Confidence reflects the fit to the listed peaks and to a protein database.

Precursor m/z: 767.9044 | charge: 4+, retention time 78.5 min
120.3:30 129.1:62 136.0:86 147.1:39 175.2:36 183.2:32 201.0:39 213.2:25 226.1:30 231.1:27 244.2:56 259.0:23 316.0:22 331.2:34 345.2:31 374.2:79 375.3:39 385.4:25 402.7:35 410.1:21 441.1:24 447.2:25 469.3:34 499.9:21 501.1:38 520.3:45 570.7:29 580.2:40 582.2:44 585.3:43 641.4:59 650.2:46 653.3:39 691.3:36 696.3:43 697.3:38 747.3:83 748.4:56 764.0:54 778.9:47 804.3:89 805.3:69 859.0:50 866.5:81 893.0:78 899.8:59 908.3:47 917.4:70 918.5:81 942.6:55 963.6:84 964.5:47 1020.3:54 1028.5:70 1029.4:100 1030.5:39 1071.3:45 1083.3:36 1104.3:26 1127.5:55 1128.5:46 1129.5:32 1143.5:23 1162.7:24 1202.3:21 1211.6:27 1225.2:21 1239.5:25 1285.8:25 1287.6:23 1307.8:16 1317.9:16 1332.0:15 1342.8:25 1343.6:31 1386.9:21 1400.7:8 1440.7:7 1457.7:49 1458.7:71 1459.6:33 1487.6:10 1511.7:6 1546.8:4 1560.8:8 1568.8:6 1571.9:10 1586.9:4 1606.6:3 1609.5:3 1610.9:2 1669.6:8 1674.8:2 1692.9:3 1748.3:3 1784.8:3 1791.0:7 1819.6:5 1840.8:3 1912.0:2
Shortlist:
1. AYLRDFVYVSQDPKDQLLLGPAYATPK, probability 0.99
Molecular formula: C143H218N34O41 | Calculated monoisotopic mass: 3067.6019 Da | Error: -4.4 ppm | Matched intensity: 36% | Cleavages seen: 15 of 26 | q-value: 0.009 | Order not fixed by the main ion series: A1-Y8, S10-Q11, P13-K14, A22-A24
Fragment matches: 804.3 y8, 136.0 imm. Y, 963.6 b16++, 747.3 y7, 374.2 y7++, 1028.5 b8, 917.4 y9, 129.1 y1-H2O, 899.8 b15++, 244.2 y2, 1127.5 b9, 942.6 b25+++, 1020.3 b17++, 1457.7 b12, 650.2 y6, 1128.5 b9 isotope, 147.1 y1, 402.7 y8++, 345.2 y3, 226.1 y2-H2O, 1342.8 b11, 1143.5 y11, 499.9 y14-H2O+++ or y14-NH3+++, 1386.9 y13, 1440.7 b12-NH3

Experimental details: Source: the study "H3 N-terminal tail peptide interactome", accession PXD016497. Sample from Xenopus laevis. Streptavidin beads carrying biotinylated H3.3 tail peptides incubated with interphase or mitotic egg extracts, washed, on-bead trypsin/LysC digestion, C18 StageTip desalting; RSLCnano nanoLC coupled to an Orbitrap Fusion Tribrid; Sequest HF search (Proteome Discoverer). Conditions of this sample: material: egg extract; extract: biotinylated H3.3 N-terminal tail peptide pull-down, streptavidin beads. Peptides were generated by digestion with trypsin. Fragment ions were generated by HCD. MS2 resolution: low (0.5 m/z tolerance).